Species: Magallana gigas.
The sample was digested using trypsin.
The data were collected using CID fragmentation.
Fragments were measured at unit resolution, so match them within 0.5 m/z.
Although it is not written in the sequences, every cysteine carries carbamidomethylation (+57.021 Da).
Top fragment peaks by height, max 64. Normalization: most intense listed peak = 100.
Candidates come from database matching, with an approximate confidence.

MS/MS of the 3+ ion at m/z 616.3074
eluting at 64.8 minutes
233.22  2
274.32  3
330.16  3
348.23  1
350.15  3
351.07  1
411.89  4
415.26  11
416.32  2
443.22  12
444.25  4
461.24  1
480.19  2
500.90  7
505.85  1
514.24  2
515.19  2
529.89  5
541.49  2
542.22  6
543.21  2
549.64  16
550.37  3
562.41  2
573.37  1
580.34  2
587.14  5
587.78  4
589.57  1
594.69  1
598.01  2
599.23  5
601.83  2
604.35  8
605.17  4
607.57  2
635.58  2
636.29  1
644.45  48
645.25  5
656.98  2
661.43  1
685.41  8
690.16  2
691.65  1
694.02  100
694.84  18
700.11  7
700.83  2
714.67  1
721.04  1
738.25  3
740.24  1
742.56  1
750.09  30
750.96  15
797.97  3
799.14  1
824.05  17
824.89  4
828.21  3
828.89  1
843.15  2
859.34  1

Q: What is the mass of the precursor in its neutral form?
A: 1845.900 Da, which is the difference m/z − 1.00728 multiplied by 3.

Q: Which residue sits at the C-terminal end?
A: Arginine (R).

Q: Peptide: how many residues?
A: Residues: 15.

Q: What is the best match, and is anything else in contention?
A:
#1 EAFIVNDVHNKEFER [secure]

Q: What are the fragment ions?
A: y(11)++ = 694.02, y(10)++ = 644.45, y(12)++ = 750.09, y(13)++ = 824.05, y(13)+++ = 549.64, b(4)-H2O+ = 443.22, b(5)-H2O+ = 542.22, y(8)++ = 529.89, y(6)++ = 411.89, b(4)-H2O+ iso1 = 444.25, b(3)-H2O+ = 330.16, b(5)-H2O+ iso1 = 543.21